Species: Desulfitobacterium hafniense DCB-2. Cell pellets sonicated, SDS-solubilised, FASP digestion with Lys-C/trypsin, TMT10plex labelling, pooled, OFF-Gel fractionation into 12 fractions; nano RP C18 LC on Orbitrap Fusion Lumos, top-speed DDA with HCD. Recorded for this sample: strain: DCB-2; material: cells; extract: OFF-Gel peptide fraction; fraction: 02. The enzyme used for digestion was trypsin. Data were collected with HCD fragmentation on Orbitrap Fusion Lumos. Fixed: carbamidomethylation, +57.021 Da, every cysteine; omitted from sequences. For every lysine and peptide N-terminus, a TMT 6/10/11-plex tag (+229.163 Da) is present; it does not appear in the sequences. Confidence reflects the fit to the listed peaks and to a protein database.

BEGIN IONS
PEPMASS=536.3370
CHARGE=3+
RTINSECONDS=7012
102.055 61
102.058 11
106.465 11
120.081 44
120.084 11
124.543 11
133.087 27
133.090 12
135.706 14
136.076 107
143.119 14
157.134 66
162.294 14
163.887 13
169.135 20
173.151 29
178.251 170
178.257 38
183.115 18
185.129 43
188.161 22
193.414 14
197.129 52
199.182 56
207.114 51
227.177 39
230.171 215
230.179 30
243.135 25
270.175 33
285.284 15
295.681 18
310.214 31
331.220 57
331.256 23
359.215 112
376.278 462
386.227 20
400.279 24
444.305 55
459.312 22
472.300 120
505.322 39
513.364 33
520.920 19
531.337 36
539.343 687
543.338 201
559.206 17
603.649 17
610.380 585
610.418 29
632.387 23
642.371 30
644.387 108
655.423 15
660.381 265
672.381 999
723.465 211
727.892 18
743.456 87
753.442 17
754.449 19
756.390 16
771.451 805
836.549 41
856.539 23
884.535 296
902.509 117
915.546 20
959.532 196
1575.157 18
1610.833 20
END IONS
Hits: {"ELAEVLLAYK": "99%"}
Calculated monoisotopic mass: 1605.9747 Da | Mass error: +9.0 ppm | Matched intensity: 76% | Cleavages seen: 9 of 9 | From protein: HTH-type transcriptional regulatory protein TyrR (Dhaf_0365, B8G1Q9) | Position in protein: 357-366 | Stretches of unproven order: none
Assigned peaks:
- y1 +K, 376.28
- y2 +Y, 539.34
- y2(2+), 270.18
- y3 +A, 610.38
- y4 +L, 723.47
- y5 +L, 836.55
- b1 +E, 359.22
- b2 +L, 472.30
- b3 +A, 543.34
- b4 +E, 672.38
- b5 +V, 771.45
- b6 +L, 884.54
- b5-H2O, 753.44
- a1, 331.22
- a2, 444.31
- a4, 644.39
- a5, 743.46
- a6, 856.54
- int LA-CO, 157.13
- int LA, 185.13
- int LL-CO, 199.18
- int LL, 227.18
- imm(E), 102.06
- imm(Y), 136.08
- tag ion, 230.17